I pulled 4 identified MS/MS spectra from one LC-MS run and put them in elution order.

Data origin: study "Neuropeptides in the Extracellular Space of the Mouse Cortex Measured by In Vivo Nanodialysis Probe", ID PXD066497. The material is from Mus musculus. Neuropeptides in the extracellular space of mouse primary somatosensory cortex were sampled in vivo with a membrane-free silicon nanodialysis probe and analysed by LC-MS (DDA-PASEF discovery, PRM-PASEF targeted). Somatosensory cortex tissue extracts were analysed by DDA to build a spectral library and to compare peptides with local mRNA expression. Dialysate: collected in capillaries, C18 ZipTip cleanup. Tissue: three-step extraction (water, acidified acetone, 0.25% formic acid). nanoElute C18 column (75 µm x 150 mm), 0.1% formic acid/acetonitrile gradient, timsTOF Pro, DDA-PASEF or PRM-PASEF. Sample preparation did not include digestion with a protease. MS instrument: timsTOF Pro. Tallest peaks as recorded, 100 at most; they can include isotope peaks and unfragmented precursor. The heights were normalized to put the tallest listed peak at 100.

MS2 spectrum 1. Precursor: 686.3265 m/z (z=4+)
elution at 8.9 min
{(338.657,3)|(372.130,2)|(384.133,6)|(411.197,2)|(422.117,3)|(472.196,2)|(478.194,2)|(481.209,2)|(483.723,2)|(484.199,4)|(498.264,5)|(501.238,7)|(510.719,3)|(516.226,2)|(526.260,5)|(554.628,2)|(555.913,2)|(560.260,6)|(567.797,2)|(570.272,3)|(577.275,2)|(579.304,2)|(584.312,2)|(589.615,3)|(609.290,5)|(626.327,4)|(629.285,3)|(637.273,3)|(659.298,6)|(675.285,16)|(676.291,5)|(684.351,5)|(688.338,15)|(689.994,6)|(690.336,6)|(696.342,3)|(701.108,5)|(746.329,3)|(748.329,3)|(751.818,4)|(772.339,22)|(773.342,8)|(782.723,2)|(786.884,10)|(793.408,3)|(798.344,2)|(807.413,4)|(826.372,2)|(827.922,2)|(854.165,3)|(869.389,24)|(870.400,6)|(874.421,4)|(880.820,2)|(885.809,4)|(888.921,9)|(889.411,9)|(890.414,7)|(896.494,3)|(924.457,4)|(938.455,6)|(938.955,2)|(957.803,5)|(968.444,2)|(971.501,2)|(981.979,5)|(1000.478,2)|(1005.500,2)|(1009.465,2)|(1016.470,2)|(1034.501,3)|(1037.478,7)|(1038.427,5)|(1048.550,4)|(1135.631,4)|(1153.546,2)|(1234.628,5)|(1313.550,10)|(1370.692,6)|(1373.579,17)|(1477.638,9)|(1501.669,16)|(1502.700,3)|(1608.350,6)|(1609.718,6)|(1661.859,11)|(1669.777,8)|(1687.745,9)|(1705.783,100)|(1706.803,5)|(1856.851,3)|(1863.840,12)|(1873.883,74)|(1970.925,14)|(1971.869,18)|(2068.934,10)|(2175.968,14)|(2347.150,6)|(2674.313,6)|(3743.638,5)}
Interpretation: YKHMDPPPAPMQDRSPSPRHPDVS - 0.90
Mass error: -1.2 ppm | Source protein: Microtubule-associated protein 1B (Map1b, P14873) | Protein positions: 2191-2214 | Neutral mass: 2741.277 Da
Interpreted peaks: y7 807.41, y11 1234.63, y15 1705.78, y16 2+ +A 888.92, y17 +P 1873.88, y18 +P 1970.93, y19 2+ +P 1034.50, y19 3+ 689.99, b4 560.26, b5 +D 675.29, b6 +P 772.34, b7 +P 869.39, b8 2+ +P 483.72, b9 +A 1037.48, b17 2+ 968.44, y11-NH3 2+ 609.29, y17-NH3 1856.85, b13-NH3 2+ 746.33, int HMD 384.13, b5 M+1 676.29, b6 M+1 773.34, b7 M+1 870.40

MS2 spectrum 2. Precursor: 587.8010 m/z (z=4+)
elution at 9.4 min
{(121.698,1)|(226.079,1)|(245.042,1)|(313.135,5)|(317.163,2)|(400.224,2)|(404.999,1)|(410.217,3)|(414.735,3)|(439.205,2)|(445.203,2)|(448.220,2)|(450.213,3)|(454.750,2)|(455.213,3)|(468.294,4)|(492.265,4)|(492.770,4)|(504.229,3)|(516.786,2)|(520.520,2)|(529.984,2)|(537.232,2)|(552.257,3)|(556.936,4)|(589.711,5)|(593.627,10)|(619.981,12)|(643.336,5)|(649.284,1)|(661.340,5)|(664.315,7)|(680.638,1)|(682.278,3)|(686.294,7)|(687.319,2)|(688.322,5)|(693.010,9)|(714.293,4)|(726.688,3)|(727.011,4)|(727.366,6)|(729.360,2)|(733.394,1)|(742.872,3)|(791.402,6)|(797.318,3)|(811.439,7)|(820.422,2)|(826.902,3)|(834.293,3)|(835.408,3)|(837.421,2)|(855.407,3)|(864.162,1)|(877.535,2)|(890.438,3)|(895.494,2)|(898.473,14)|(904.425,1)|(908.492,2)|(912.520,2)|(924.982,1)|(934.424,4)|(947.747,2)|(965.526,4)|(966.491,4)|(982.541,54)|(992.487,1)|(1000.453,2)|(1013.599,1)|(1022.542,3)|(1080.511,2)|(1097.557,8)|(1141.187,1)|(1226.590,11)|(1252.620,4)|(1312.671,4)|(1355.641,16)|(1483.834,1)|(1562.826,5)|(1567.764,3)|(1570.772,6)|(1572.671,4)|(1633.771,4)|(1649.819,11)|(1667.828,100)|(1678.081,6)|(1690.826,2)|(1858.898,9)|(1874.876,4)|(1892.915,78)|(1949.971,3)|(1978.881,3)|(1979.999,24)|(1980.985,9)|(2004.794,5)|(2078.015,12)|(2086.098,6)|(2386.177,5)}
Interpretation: AVTPSPQPSKEEDGPPALERRS - 0.99
Mass error: -0.8 ppm | Source protein: Inverted formin-2 (Inf2, Q0GNC1) | Protein positions: 1080-1101 | Neutral mass: 2347.175 Da
Interpreted peaks: y7 2+ 414.74, y9 +GP 982.54, y10 +D 1097.56, y11 +E 1226.59, y12 +E 1355.64, y14 +SK 1570.77, y15 +P 1667.83, y17 +PQ 1892.92, y18 +S 1980.00, y19 3+ +P 693.01, y20 3+ +T 726.69, y5-NH3 643.34, y7-NH3 811.44, y8-NH3 908.49, y8-NH3 2+ 454.75, y9-NH3 965.53, y15-H2O 1649.82, y20-H2O 2+ 1080.51, b7-NH3 664.32, int PSKEED 686.29

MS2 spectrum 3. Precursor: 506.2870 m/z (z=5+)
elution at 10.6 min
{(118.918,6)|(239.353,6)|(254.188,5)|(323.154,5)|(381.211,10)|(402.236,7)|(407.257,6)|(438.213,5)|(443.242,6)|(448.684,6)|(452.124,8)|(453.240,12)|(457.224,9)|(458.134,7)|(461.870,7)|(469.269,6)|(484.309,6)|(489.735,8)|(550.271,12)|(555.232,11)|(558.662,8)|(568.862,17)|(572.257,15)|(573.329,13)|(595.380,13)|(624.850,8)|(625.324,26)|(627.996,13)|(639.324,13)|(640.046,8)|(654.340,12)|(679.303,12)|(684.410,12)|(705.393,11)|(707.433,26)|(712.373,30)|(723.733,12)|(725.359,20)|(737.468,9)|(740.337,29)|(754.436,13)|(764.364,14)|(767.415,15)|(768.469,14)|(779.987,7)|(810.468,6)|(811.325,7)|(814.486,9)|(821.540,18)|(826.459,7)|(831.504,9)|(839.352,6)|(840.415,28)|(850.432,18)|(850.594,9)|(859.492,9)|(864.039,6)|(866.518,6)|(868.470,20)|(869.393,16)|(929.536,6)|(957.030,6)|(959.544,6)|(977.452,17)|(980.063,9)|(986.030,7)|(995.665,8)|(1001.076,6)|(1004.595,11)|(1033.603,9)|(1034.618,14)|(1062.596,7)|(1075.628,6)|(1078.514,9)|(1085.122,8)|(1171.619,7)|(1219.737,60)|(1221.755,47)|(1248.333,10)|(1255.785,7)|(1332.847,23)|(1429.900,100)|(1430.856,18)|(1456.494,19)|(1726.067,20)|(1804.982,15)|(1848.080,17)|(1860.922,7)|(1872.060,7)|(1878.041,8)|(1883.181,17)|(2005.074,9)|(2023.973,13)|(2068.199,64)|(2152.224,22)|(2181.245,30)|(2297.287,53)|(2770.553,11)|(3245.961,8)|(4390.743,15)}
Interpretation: MVDNWRPAQPLKNRKIKASFK - 0.90
Mass error: -0.8 ppm | Source protein: Carbonic anhydrase 2 (Ca2, P00920) | Protein positions: 240-260 | Neutral mass: 2526.399 Da
Interpreted peaks: y3 +SFK 381.21, y7 821.54, y10 3+ +KNR 407.26, y11 +L 1332.85, y12 +P 1429.90, y15 +PAQ 1726.07, y17 +WR 2068.20, y17 2+ 1034.62, y19 +DN 2297.29, int DNWR 572.26

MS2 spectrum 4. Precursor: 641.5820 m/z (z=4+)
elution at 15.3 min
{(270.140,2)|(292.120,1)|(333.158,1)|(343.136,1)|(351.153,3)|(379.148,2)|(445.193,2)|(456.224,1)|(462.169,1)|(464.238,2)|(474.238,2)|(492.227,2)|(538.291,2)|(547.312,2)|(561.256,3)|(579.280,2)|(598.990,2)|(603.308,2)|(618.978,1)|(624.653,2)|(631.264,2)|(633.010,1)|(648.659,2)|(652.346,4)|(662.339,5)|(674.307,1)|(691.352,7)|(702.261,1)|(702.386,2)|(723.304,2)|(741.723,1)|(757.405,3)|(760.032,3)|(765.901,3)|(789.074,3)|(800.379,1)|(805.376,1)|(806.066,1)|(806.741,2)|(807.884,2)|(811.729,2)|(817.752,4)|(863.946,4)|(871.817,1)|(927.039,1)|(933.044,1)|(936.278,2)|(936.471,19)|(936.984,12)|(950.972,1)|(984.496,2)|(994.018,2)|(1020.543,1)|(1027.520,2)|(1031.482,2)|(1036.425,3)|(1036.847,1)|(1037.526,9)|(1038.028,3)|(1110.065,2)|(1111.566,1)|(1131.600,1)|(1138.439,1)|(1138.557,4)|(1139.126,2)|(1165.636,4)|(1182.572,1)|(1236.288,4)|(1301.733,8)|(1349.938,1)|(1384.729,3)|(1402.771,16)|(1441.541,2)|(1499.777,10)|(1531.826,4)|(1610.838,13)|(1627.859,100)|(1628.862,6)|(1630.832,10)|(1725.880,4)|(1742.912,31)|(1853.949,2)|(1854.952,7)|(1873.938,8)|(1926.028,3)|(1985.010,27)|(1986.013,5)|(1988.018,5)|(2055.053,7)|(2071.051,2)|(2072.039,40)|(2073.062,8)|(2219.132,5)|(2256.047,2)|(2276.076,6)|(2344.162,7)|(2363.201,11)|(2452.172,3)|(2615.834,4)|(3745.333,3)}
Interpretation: LSSGFSLEDPQTHANRIYRMIK - 0.99
Mass error: -0.9 ppm | Source protein: Heat shock protein HSP 90-alpha (Hsp90aa1, P07901) | Protein positions: 673-694 | Neutral mass: 2562.299 Da
Interpreted peaks: y8 2+ 547.31, y10 +HA 1301.73, y11 +T 1402.77, y12 2+ +Q 765.90, y13 +P 1627.86, y14 +D 1742.91, y15 2+ +E 936.47, y15 3+ 624.65, y16 +L 1985.01, y16 3+ 662.34, y17 +S 2072.04, y17 3+ 691.35, y18 +F 2219.13, y18 2+ 1110.07, y19 2+ +G 1138.56, y20 +S 2363.20, b6 579.28, b17 1853.95, y11-H2O 1384.73, y12-NH3 2+ 757.41, y13-NH3 1610.84, y14-NH3 1725.88, y15-NH3 1854.95, y16-NH3 2+ 984.50, y17-NH3 2055.05, y17-H2O 2+ 1027.52, b3-H2O 270.14, b5-H2O 474.24, b6-H2O 561.26, int SLED 445.19, y13 M+1 1628.86, y16 M+1 1986.01